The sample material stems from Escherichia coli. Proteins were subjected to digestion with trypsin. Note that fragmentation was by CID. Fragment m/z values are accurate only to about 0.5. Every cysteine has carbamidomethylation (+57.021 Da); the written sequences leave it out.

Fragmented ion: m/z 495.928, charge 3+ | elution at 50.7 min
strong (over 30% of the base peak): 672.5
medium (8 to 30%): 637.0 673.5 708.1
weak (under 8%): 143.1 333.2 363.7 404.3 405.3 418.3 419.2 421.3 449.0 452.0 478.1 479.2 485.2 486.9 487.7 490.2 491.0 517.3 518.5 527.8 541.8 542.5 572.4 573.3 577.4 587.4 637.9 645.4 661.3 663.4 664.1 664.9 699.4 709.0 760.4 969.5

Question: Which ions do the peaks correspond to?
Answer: 404.3 -> y4; 517.3 -> y5; 587.4 -> y10^2; 637.0 -> y11^2; 672.5 -> y12^2; 708.1 -> y13^2; 421.3 -> b8^2; 485.2 -> b9^2; 541.8 -> b10^2; 490.2 -> prec-18^3; 405.3 -> y4+i

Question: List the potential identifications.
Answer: AAAVHFEDQLASVK
Match confidence: confident, 99%

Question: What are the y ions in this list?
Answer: y4, y5, y10, y11, y12 and y13.

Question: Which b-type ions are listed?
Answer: b8, b9 and b10.

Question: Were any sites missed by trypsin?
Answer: Missed cleavages: none.

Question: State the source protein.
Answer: Isocitrate lyase (aceA, P0A9G6), residues 180 to 193.